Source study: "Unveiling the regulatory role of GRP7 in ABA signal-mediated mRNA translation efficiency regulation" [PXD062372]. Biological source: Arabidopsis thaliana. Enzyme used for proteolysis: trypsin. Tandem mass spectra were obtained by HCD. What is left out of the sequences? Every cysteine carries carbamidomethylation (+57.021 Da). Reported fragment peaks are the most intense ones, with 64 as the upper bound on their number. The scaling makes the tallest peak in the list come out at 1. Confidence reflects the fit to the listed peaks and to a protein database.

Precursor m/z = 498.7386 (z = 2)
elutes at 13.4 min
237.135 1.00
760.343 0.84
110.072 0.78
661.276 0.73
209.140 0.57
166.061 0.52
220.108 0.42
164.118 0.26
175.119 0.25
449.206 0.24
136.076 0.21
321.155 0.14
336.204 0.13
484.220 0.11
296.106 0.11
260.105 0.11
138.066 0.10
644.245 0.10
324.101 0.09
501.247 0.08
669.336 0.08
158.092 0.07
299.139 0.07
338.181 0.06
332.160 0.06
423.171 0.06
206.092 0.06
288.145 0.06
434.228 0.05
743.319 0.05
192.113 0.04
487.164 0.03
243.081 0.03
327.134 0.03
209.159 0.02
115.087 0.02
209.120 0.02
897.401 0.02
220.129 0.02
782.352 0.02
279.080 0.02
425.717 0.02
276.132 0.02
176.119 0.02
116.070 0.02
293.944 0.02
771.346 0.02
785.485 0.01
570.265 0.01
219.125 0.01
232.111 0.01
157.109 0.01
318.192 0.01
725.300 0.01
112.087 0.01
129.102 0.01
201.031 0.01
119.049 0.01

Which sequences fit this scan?
VHVCYYR
Confidence: 99%
Other candidates: nothing close

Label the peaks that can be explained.
m/z 175.119: y1
m/z 338.181: y2
m/z 501.247: y3
m/z 661.276: y4
m/z 760.343: y5
m/z 897.401: y6
m/z 449.206: y6^2+
m/z 237.135: b2
m/z 336.204: b3
m/z 157.109: y1-H2O
m/z 158.092: y1-NH3
m/z 321.155: y2-NH3
m/z 484.220: y3-NH3
m/z 644.245: y4-NH3
m/z 743.319: y5-NH3
m/z 219.125: b2-H2O
m/z 318.192: b3-H2O
m/z 209.140: a2
m/z 232.111: VC-CO internal
m/z 260.105: VC internal
m/z 296.106: CY-CO internal
m/z 299.139: YY-CO internal
m/z 324.101: CY internal
m/z 327.134: YY internal
m/z 423.171: VCY internal
m/z 487.164: CYY internal
m/z 110.072: H immonium
m/z 112.087: R-NH3 immonium
m/z 136.076: Y immonium

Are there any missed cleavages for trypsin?
None were missed.

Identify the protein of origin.
Small ribosomal subunit protein uS4z (RPS9B, Q9LXG1), residues 2 to 8; it is shared, with other genes numbering 1.